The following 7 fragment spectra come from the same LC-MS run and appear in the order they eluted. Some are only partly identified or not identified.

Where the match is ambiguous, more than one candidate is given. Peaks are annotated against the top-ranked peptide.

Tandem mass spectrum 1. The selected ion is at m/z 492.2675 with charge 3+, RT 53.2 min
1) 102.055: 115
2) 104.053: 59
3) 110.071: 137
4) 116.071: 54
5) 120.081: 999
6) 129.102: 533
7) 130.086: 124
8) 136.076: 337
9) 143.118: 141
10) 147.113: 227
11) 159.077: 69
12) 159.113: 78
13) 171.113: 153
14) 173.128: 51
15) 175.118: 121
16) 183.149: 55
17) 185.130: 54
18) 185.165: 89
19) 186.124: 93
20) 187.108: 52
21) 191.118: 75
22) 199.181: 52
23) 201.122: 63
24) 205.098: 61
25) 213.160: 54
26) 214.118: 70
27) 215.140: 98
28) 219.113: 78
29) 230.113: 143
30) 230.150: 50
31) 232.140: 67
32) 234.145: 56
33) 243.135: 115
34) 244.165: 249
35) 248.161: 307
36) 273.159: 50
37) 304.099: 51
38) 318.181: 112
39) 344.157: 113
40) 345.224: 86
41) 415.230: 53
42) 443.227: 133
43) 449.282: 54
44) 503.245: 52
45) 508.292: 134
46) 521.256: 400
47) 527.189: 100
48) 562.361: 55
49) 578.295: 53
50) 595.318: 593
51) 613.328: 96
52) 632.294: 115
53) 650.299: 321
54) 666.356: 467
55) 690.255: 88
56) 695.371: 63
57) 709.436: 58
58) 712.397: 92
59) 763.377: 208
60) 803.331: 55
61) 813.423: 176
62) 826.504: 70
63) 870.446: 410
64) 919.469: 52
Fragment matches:
| m/z | ion |
|---|---|
| 147.113 | y1 |
| 248.161 | y2 |
| 521.256 | y5 |
| 650.299 | y6 |
| 763.377 | y7 |
| 919.469 | y9 |
| 230.113 | b2 |
| 344.157 | b3 |
| 443.227 | b4 |
| 613.328 | b6 |
| 712.397 | b7 |
| 129.102 | y1-H2O |
| 130.086 | y1-NH3 |
| 230.150 | y2-H2O |
| 116.071 | y2-NH3++ |
| 503.245 | y5-H2O |
| 632.294 | y6-H2O |
| 595.318 | b6-H2O |
| 695.371 | b7-NH3 |
| 415.230 | a4 |
| 102.055 | E immonium |
Putative peptide: TQNVIGVLEGTDTK [90%]
Theoretical neutral mass: 1473.7675 Da
Measured neutral mass: 1473.781 Da
Stretches of unproven order: T1-Q2, G10-D12

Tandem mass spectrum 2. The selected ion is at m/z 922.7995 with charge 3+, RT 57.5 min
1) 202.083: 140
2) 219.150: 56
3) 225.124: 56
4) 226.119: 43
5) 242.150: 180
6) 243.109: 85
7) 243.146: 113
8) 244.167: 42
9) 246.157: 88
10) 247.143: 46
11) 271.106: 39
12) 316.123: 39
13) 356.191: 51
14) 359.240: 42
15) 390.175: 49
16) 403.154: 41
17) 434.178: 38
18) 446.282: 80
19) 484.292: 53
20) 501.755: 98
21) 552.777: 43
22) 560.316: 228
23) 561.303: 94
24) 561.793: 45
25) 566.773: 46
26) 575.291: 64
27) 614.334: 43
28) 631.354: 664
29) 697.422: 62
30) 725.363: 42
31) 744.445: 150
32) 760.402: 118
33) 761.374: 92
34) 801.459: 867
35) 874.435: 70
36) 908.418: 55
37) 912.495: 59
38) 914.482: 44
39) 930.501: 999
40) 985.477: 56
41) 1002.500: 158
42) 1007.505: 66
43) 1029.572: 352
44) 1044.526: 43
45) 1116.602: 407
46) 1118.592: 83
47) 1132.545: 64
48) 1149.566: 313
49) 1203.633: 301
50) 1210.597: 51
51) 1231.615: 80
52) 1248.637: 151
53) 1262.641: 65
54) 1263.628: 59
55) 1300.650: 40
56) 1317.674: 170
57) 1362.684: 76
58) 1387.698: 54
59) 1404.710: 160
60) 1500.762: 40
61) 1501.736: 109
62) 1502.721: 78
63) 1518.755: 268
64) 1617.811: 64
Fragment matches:
| m/z | ion |
|---|---|
| 246.157 | y2 |
| 359.240 | y3 |
| 560.316 | y5 |
| 744.445 | y7 |
| 801.459 | y8 |
| 930.501 | y9 |
| 1029.572 | y10 |
| 1116.602 | y11 |
| 1203.633 | y12 |
| 1317.674 | y13 |
| 1404.710 | y14 |
| 1518.755 | y15 |
| 1617.811 | y16 |
| 242.150 | b2 |
| 356.191 | b3 |
| 484.292 | b4 |
| 631.354 | b5 |
| 760.402 | b6 |
| 874.435 | b7 |
| 1002.500 | b8 |
| 501.755 | b8++ |
| 1149.566 | b9 |
| 575.291 | b9++ |
| 1248.637 | b10 |
| 1362.684 | b11 |
| 725.363 | b12++ |
| 912.495 | y9-H2O |
| 1300.650 | y13-NH3 |
| 1387.698 | y14-NH3 |
| 1501.736 | y15-NH3 |
| 225.124 | b2-NH3 |
| 614.334 | b5-NH3 |
| 985.477 | b8-NH3 |
| 1132.545 | b9-NH3 |
| 566.773 | b9-NH3++ |
| 1231.615 | b10-NH3 |
| 202.083 | internal NS |
| 219.150 | internal FV-CO |
| 243.109 | internal QN |
| 243.146 | internal NK |
| 247.143 | internal FV |
| 316.123 | internal NSN |
| 390.175 | internal NQF |
Putative peptide: IQNKFENQFVNSNSSVEGIANSLAR [90%]; LQNKFENQFVNSNSSVEGIANSLAR [5%]
The sequence fits with Ile and with Leu.
Theoretical neutral mass: 2765.3733 Da
Measured neutral mass: 2765.377 Da
Stretches of unproven order: I1-Q2, I19-A20, N21-S22, A24-R25

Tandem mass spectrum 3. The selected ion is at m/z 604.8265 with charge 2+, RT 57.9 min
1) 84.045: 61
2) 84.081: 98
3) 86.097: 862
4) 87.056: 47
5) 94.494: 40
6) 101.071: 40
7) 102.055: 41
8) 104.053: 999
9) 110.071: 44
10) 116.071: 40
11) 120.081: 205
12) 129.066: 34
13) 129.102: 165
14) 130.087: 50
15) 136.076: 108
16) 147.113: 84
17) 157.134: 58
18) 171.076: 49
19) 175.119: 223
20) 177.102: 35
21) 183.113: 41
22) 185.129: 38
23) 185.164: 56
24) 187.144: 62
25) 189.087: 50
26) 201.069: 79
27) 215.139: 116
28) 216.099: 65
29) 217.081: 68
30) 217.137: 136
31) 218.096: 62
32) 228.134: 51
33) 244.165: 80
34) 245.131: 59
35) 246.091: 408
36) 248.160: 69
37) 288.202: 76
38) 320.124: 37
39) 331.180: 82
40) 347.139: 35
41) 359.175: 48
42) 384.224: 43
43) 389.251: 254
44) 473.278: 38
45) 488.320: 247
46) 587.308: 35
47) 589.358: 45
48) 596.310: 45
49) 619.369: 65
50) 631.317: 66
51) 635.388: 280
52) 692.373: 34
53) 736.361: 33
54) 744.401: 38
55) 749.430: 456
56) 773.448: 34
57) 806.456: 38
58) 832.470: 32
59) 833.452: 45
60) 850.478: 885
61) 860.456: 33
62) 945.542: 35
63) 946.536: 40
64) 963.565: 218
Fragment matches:
| m/z | ion |
|---|---|
| 147.113 | y1 |
| 248.160 | y2 |
| 589.358 | y5 |
| 216.099 | b2 |
| 129.102 | y1-H2O |
| 130.087 | y1-NH3 |
| 832.470 | y7-NH3 |
| 596.310 | prec-NH3++ |
| 84.081 | K-NH3 immonium |
| 86.097 | L/I immonium |
| 87.056 | N immonium |
| 120.081 | F immonium |
Putative peptide: TNGSFILIDTK [55%]; anything else [45%]
Measured neutral mass: 1207.638 Da

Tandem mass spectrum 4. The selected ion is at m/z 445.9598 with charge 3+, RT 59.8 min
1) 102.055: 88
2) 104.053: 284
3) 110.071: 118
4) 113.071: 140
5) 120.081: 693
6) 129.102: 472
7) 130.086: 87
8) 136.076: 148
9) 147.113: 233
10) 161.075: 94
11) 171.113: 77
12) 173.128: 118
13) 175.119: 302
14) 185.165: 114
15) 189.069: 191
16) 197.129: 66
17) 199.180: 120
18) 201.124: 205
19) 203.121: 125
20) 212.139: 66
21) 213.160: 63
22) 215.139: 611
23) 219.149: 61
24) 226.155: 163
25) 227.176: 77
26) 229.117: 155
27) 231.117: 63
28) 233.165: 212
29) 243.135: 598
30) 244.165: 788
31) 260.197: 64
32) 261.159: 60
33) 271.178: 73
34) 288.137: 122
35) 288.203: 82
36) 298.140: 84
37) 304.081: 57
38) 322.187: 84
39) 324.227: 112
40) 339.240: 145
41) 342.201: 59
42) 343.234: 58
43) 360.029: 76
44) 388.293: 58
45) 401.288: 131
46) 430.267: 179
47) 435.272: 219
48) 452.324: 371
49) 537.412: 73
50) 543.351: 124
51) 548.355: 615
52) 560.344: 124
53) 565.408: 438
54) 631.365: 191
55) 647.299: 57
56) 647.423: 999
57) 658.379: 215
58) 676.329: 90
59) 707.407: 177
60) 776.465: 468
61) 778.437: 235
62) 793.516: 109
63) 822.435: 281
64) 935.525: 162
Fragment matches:
| m/z | ion |
|---|---|
| 147.113 | y1 |
| 244.165 | y2 |
| 343.234 | y3 |
| 430.267 | y4 |
| 543.351 | y5 |
| 658.379 | y6 |
| 226.155 | b2 |
| 339.240 | b3 |
| 452.324 | b4 |
| 565.408 | b5 |
| 793.516 | b7 |
| 129.102 | y1-H2O |
| 130.086 | y1-NH3 |
| 537.412 | a5 |
| 324.227 | internal PLL |
| 342.201 | internal ILD |
Putative peptide: KPLLILDLSVPK [99%]
Theoretical neutral mass: 1334.8537 Da
Measured neutral mass: 1334.858 Da
Stretches of unproven order: K1-P2
Likely interfering peptide: LGMVIDFGDLKK (3+), giving b2 171.113, y3 388.293, y5 560.344, y6 707.407, y7 822.435, y8 935.525

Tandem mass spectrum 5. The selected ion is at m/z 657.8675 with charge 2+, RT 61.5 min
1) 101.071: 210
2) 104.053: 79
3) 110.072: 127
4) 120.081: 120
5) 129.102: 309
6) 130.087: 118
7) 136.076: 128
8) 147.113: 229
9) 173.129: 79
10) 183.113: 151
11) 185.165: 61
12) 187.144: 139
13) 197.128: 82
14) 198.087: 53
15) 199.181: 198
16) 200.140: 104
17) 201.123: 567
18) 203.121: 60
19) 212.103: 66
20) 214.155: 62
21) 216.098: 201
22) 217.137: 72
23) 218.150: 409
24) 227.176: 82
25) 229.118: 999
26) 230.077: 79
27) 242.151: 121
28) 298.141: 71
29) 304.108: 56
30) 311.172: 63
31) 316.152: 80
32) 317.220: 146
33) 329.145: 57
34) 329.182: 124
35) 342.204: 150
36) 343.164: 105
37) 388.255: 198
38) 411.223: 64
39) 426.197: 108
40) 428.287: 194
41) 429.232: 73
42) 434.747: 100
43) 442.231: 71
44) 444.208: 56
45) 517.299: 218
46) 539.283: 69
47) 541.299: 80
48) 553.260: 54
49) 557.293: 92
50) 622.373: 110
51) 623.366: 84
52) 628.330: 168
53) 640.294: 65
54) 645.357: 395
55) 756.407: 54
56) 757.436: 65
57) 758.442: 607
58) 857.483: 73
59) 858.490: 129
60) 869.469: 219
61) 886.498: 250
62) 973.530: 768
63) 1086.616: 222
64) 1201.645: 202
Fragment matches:
| m/z | ion |
|---|---|
| 147.113 | y1 |
| 218.150 | y2 |
| 317.220 | y3 |
| 388.255 | y4 |
| 517.299 | y5 |
| 645.357 | y6 |
| 758.442 | y7 |
| 886.498 | y8 |
| 973.530 | y9 |
| 1086.616 | y10 |
| 1201.645 | y11 |
| 229.118 | b2 |
| 342.204 | b3 |
| 429.232 | b4 |
| 557.293 | b5 |
| 129.102 | y1-H2O |
| 130.087 | y1-NH3 |
| 200.140 | y2-H2O |
| 628.330 | y6-NH3 |
| 869.469 | y8-NH3 |
| 434.747 | y8-H2O++ |
| 411.223 | b4-H2O |
| 539.283 | b5-H2O |
| 201.123 | a2 |
| 198.087 | internal SQ-H2O |
| 214.155 | internal QL-CO |
| 216.098 | internal SQ |
| 242.151 | internal QL |
| 298.141 | internal DLS-H2O |
| 311.172 | internal LSQ-H2O |
| 316.152 | internal DLS |
| 329.145 | internal QEA |
| 329.182 | internal LSQ |
| 442.231 | internal LQEA |
| 444.208 | internal DLSQ |
| 101.071 | Q immonium |
Putative peptide: IDLSQLQEAVAK [99%]
Theoretical neutral mass: 1313.7191 Da
Measured neutral mass: 1313.720 Da
Stretches of unproven order: none

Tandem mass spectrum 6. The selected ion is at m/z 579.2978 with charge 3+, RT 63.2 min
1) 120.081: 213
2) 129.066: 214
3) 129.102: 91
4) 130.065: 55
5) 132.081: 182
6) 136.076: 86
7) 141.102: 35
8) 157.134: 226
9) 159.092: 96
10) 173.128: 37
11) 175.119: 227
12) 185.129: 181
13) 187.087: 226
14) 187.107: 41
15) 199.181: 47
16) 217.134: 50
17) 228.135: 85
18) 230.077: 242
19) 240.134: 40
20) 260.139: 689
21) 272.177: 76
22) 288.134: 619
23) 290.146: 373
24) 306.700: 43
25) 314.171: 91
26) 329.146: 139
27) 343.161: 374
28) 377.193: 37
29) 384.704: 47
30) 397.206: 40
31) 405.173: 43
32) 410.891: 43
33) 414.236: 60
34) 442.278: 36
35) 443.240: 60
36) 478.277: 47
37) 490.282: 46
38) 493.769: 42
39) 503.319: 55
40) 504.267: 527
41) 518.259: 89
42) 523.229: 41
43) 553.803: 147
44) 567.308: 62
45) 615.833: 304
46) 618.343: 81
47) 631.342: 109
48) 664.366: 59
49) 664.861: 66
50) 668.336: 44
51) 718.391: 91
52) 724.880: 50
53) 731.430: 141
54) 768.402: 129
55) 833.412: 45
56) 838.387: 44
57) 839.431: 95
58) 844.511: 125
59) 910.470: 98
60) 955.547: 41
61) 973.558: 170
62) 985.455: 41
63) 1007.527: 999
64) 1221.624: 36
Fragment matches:
| m/z | ion |
|---|---|
| 175.119 | y1 |
| 290.146 | y2 |
| 405.173 | y3 |
| 518.259 | y4 |
| 631.342 | y5 |
| 768.402 | y6 |
| 384.704 | y6++ |
| 839.431 | y7 |
| 910.470 | y8 |
| 1007.527 | y9 |
| 504.267 | y9++ |
| 553.803 | y10++ |
| 1221.624 | y11 |
| 668.336 | y12++ |
| 724.880 | y13++ |
| 288.134 | b2 |
| 260.139 | a2 |
| 228.135 | internal IN |
| 230.077 | internal ND |
| 240.134 | internal PAA |
| 329.146 | internal NDV |
| 343.161 | internal IND |
| 377.193 | internal PAAH |
| 159.092 | W immonium |
Putative peptide: TWINDVPAAHLIDDR [99%]
Theoretical neutral mass: 1734.8689 Da
Measured neutral mass: 1734.872 Da
Stretches of unproven order: T1-W2

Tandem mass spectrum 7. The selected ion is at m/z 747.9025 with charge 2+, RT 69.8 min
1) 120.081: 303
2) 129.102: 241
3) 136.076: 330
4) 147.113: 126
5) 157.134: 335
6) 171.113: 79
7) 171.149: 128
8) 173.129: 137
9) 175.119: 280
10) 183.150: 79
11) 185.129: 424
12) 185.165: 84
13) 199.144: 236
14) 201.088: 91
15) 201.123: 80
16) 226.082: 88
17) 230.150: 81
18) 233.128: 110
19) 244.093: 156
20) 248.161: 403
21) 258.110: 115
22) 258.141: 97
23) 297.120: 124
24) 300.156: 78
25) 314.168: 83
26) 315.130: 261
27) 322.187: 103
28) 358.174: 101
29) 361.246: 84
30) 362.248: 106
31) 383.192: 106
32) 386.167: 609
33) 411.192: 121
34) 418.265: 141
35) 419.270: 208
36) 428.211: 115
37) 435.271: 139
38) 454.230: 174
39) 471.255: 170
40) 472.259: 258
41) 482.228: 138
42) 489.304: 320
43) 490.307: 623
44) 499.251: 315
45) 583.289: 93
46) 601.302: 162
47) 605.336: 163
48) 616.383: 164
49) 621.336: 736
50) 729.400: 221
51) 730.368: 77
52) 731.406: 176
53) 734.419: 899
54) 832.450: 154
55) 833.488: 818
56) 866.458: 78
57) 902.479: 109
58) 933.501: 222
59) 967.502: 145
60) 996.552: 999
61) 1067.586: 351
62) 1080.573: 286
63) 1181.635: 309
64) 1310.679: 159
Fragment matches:
| m/z | ion |
|---|---|
| 175.119 | y1 |
| 322.187 | y2 |
| 435.271 | y3 |
| 621.336 | y5 |
| 734.419 | y6 |
| 833.488 | y7 |
| 996.552 | y8 |
| 1067.586 | y9 |
| 1181.635 | y10 |
| 1310.679 | y11 |
| 185.129 | b2 |
| 314.168 | b3 |
| 428.211 | b4 |
| 499.251 | b5 |
| 411.192 | b4-NH3 |
| 482.228 | b5-NH3 |
| 157.134 | a2 |
| 471.255 | a5 |
| 171.113 | internal LG |
| 201.088 | internal AE |
| 226.082 | internal EN-H2O |
| 244.093 | internal EN |
| 297.120 | internal AEN-H2O |
| 300.156 | internal LGE |
| 315.130 | internal AEN |
| 386.167 | internal AENA |
| 120.081 | F immonium |
| 136.076 | Y immonium |
Putative peptide: LAENAYVLGEIFR [99%]
Theoretical neutral mass: 1493.7878 Da
Measured neutral mass: 1493.790 Da
Stretches of unproven order: L1-A2, G9-E10

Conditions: The biological material was derived from Maribacter sp. MAR_2009_72. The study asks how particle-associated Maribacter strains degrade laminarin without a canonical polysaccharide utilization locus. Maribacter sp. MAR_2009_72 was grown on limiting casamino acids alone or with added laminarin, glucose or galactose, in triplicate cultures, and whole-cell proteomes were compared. Recorded for this sample: strain: MAR_2009_72 (DSM 29384); material: cells; medium: HaHa_100V with 0.3 g/L casamino acids; treatment: galactose; dose: 2 g/L; time: harvest at OD600 0.25. The peptides come from proteins digested with trypsin. Mass spectrometer: Q Exactive HF. Fragmentation method: HCD.